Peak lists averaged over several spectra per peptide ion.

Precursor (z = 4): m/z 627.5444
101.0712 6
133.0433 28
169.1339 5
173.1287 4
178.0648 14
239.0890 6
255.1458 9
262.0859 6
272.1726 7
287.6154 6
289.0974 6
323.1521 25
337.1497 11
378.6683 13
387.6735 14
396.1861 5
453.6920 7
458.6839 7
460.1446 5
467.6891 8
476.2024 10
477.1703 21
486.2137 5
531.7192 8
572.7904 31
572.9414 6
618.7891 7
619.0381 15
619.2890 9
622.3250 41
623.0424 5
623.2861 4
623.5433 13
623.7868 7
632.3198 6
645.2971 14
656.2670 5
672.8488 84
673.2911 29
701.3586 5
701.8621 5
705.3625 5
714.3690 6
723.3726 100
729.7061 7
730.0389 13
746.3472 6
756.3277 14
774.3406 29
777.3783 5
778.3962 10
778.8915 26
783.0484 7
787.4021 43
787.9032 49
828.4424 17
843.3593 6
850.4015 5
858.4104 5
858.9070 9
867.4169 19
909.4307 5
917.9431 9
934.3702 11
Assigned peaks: 272.1726 (y2) | 632.3198 (y5) | 828.4424 (y7) | 572.7904 (y9²⁺) | 622.3250 (y10²⁺) | 672.8488 (y11²⁺) | 723.3726 (y12²⁺) | 787.4021 (y13²⁺) | 867.4169 (y14²⁺) | 917.9431 (y15²⁺) | 729.7061 (y18³⁺) | 783.0484 (y19³⁺) | 477.1703 (b3) | 239.0890 (b3²⁺) | 287.6154 (b4²⁺) | 673.2911 (b5) | 337.1497 (b5²⁺) | 774.3406 (b6) | 387.6735 (b6²⁺) | 934.3702 (b7) | 467.6891 (b7²⁺) | 531.7192 (b8²⁺) | 255.1458 (y2-NH3) | 778.3962 (y13-H2O²⁺) | 778.8915 (y13-NH3²⁺) | 858.4104 (y14-H2O²⁺) | 858.9070 (y14-NH3²⁺) | 909.4307 (y15-NH3²⁺) | 460.1446 (b3-NH3) | 656.2670 (b5-NH3) | 756.3277 (b6-H2O) | 378.6683 (b6-H2O²⁺) | 458.6839 (b7-H2O²⁺) | 133.0433 (a1) | 645.2971 (a5) | 746.3472 (a6) | 623.0424 (precursor-H2O⁴⁺) | 623.2861 (precursor-NH3⁴⁺) | 262.0859 (int TC[Carbamidomethyl]) | 289.0974 (int C[Carbamidomethyl]Q) | 101.0712 (immonium Q) | 730.0389 (y18³⁺ iso1) | 787.9032 (y13²⁺ iso1)
Candidates, best first: {"C[Carbamidomethyl]C[Carbamidomethyl]RPVTC[Carbamidomethyl]QTTVC[Carbamidomethyl]RPVTC[Carbamidomethyl]VPR": "near certain"}
Calculated monoisotopic mass: 2506.1484 Da; Cleavages seen: 14 of 19; Stretches of unproven order: C12-R13, P14-V15, T16-V18, P19-R20

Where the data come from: The sample material stems from Homo sapiens. Ion dissociation was performed by HCD.